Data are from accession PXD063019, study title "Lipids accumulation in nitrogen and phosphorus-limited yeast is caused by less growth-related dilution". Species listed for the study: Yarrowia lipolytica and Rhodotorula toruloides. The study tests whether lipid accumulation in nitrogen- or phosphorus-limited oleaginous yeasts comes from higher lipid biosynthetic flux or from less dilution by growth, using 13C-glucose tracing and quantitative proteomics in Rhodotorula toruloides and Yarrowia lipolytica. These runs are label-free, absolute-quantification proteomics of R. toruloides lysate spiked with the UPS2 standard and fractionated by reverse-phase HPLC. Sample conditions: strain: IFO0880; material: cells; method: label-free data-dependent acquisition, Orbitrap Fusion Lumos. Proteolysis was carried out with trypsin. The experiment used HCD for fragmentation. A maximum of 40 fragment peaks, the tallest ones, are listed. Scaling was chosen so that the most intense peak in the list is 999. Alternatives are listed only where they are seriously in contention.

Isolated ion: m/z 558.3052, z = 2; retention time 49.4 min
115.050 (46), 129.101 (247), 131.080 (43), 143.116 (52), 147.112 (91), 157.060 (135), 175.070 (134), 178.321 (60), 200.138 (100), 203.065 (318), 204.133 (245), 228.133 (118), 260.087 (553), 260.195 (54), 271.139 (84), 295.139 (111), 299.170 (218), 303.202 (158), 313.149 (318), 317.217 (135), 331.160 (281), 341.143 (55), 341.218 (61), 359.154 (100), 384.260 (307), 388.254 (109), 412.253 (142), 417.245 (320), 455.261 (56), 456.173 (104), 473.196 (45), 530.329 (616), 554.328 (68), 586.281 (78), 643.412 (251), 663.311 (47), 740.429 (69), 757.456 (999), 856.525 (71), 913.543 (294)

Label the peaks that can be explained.
y1+ 147.112, y2+ 204.133, y3+ 303.202, y4+ 417.245, y5+ 530.329, y6+ 643.412, y7+ 757.456, y8+ 856.525, y9+ 913.543, b2+ 203.065, b3+ 260.087, b4+ 359.154, b5+ 473.196, b6+ 586.281, y1-H2O+ 129.101, y7-NH3+ 740.429, b4-H2O+ 341.143, b5-NH3+ 456.173, a2+ 175.070, a4+ 331.160, int(NI-CO) 200.138, int(NI) 228.133, int(GVN) 271.139, int(NII) 341.218, int(NIIN) 455.261

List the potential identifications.
- SDGVNIINVGK (confidence 99%)

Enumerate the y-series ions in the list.
y1, y2, y3, y4, y5, y6, y7, y8 and y9.